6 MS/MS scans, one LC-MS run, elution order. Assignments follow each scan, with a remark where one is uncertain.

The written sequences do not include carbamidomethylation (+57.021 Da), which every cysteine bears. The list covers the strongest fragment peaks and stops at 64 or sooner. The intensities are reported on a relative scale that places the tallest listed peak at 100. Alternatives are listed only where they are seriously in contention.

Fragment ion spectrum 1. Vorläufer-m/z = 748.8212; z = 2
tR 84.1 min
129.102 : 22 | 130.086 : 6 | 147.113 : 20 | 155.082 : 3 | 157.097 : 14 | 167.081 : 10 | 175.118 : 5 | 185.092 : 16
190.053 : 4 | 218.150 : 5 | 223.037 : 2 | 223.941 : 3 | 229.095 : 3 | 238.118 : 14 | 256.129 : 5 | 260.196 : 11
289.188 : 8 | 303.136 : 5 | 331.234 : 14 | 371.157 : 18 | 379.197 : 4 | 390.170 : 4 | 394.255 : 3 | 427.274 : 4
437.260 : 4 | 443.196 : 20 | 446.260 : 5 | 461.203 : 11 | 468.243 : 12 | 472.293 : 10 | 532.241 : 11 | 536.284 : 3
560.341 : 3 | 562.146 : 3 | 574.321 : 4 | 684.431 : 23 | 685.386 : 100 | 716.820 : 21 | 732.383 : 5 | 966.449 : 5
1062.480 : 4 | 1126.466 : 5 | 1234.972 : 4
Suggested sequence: unidentified

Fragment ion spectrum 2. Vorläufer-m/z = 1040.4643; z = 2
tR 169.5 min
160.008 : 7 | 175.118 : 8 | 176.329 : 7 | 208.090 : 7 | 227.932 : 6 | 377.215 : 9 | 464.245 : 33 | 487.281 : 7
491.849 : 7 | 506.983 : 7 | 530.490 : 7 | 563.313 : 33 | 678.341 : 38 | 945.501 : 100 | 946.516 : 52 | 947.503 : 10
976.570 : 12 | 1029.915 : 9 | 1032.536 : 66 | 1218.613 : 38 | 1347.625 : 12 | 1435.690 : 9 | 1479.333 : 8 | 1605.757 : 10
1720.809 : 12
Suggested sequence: unidentified

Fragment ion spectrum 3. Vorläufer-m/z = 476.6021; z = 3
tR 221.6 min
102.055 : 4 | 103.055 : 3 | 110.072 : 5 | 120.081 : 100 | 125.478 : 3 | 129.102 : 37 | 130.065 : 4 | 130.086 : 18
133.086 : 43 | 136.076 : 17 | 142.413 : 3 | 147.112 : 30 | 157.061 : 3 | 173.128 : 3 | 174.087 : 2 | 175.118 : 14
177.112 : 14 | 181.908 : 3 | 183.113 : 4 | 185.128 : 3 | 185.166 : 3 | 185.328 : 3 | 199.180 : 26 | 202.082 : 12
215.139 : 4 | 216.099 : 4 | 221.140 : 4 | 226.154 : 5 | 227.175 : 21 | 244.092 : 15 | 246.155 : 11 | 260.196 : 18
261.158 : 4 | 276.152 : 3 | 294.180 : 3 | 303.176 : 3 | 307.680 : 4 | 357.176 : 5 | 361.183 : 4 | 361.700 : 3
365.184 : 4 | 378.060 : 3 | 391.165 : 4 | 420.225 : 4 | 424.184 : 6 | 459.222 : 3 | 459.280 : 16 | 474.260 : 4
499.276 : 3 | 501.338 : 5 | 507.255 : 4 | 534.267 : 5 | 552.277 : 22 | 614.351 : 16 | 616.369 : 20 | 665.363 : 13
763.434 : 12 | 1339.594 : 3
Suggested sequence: unknown

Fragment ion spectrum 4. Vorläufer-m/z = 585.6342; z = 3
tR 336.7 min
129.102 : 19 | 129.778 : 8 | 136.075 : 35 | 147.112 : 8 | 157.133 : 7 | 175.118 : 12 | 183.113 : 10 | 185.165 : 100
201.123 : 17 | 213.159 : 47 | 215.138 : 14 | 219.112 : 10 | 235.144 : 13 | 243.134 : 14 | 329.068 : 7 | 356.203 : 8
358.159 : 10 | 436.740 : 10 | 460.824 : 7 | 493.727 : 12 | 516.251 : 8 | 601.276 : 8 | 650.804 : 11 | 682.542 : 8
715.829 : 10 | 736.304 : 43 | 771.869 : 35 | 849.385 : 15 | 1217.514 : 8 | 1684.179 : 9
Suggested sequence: no peptide assigned

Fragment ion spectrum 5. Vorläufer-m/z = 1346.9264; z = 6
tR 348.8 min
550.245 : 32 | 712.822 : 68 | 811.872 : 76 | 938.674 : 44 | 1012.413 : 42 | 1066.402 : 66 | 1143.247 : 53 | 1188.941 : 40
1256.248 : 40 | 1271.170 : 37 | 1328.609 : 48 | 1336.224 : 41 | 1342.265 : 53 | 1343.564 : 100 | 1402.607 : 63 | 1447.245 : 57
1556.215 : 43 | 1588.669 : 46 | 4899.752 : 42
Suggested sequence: no reliable match

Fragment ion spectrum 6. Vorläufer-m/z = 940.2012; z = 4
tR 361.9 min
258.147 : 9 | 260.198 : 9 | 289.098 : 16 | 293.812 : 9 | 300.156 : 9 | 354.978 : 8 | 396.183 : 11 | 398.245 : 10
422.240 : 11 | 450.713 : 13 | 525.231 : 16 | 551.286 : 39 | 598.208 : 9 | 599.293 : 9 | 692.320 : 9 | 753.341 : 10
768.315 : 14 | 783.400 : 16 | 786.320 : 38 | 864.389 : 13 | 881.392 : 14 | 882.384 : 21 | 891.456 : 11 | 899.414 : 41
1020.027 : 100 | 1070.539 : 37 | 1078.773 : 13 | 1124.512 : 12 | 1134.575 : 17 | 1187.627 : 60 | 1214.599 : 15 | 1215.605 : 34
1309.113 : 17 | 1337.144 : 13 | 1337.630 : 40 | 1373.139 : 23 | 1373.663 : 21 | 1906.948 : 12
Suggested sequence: unassigned

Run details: The analysed material came from Trichoplax sp. H2. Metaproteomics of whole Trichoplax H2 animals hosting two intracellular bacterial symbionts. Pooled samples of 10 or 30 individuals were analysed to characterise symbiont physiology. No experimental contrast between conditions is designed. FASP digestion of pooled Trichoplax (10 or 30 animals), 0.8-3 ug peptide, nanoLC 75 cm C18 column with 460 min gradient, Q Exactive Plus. Proteolytic enzyme: trypsin. The data were collected using HCD fragmentation.